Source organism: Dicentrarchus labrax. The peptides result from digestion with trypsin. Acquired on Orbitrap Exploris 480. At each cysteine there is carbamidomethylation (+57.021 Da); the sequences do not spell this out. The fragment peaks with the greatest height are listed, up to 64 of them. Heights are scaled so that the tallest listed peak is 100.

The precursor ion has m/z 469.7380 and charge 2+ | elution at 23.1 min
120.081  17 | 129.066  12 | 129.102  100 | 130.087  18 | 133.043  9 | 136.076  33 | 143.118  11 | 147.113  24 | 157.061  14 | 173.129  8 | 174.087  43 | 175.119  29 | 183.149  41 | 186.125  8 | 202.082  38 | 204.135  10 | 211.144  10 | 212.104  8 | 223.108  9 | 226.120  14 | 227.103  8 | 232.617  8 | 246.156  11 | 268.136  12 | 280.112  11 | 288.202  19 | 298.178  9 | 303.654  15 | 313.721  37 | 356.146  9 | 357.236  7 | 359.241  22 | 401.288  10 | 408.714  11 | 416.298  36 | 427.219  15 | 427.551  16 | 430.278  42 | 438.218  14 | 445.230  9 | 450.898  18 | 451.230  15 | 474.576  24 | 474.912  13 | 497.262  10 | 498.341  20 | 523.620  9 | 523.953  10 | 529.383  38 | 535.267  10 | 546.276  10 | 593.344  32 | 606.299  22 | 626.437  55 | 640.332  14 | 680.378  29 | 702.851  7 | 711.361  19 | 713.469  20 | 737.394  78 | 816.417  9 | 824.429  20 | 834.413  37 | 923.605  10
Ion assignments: 175.119 [y1] | 246.156 [y2] | 359.241 [y3] | 430.278 [y4] | 593.344 [y5] | 680.378 [y6] | 737.394 [y7] | 824.429 [y8] | 202.082 [b2] | 174.087 [a2] | 136.076 [Imm-Y]
Peptide: NSGSYALAR, high
Intensity explained: 29%
Bonds covered: 8 of 8
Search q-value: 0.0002
Source protein: Carbonic anhydrase 6 (ca6, A0A8C4I1A0)
Location: 344-352
Taxon: Dicentrarchus labrax
Neutral mass: 937.461 Da